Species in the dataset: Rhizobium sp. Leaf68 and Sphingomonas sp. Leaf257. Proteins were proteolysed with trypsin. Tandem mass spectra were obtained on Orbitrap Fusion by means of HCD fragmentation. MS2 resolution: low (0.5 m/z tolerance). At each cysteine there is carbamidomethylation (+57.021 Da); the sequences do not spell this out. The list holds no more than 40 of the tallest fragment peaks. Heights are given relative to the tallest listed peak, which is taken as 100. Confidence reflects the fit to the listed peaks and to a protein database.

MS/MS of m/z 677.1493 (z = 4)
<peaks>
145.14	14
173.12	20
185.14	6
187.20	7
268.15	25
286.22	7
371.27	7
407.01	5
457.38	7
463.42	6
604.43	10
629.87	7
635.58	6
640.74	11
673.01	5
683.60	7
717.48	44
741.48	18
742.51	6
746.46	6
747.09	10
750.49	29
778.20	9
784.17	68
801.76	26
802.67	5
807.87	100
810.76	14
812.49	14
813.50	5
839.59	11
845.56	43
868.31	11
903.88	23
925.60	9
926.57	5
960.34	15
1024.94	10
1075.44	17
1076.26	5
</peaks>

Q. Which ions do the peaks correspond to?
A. 457.38 [y4], 604.43 [y5 +F], 741.48 [y6 +H], 371.27 [y6^2], 812.49 [y7 +A], 407.01 [y7^2], 925.60 [y8 +L], 463.42 [y8^2], 746.46 [y14^2], 810.76 [y15^2 +K], 868.31 [y16^2 +D], 903.88 [y17^2 +A], 960.34 [y18^2 +L], 640.74 [y18^3], 1024.94 [y19^2 +E], 683.60 [y19^3], 1075.44 [y20^2 +T], 717.48 [y20^3], 784.17 [y22^3 +TV], 807.87 [y23^3 +A], 845.56 [y24^3 +I], 173.12 [b2 +AT], 286.22 [b3 +I], 778.20 [b16^2], 268.15 [b3-H2O], 145.14 [a2], 750.49 [y21^3 or b22^3], 673.01 [precursor-H2O^4], 742.51 [y6 13C], 813.50 [y7 13C], 926.57 [y8 13C]

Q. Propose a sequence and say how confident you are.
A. ATIATVTELADKGAIVLILAHFGRPK
Match confidence: very strong

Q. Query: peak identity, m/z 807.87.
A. m/z 807.87: y23^3, the last 23 residues (ATVTELADKGAIVLILAHFGRPK), charge 3+.

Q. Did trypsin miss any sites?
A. 1 missed, following K12.

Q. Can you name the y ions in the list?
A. y4, y5, y6, y7, y8, y14, y15, y16, y17, y18, y19, y20, y22, y23 and y24.

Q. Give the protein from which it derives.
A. Phosphoglycerate kinase (pgk, A0ABU5LNN6, Sphingomonas sanguinis), residues 42 to 67.